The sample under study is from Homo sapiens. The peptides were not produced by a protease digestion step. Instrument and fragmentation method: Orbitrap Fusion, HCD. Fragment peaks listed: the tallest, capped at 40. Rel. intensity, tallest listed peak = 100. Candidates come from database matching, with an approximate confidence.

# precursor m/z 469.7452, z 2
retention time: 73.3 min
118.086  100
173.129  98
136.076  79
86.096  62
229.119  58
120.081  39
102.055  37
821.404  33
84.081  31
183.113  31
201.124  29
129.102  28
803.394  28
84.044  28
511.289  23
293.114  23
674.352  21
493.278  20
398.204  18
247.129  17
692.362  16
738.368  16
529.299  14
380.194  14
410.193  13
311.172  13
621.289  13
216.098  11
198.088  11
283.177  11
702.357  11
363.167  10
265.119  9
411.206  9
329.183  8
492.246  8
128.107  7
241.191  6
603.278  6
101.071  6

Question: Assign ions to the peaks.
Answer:
- immonium E-H2O, 84.044
- immonium L/I, 86.096
- immonium E, 102.055
- y1+, 118.086
- immonium Y, 136.076
- a2+, 173.129
- b2-H2O+, 183.113
- internal-GGT-H2O, 198.088
- b2+, 201.124
- internal-GGT, 216.098
- y2-H2O+, 229.119
- y2+, 247.129
- internal-YE-CO, 265.119
- internal-YE, 293.114
- internal-IGGT, 329.183
- b5-H2O+, 398.204
- y3+, 410.193
- b6-H2O+, 511.289
- b6+, 529.299
- b7-H2O+, 674.352
- b7+, 692.362
- y7+, 738.368
- b8-H2O+, 803.394
- b8+, 821.404

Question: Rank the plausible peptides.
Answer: SIGGTLYEV
Confidence: 0.95
Lower-ranked matches: none

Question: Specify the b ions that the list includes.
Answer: b2, b6, b7 and b8.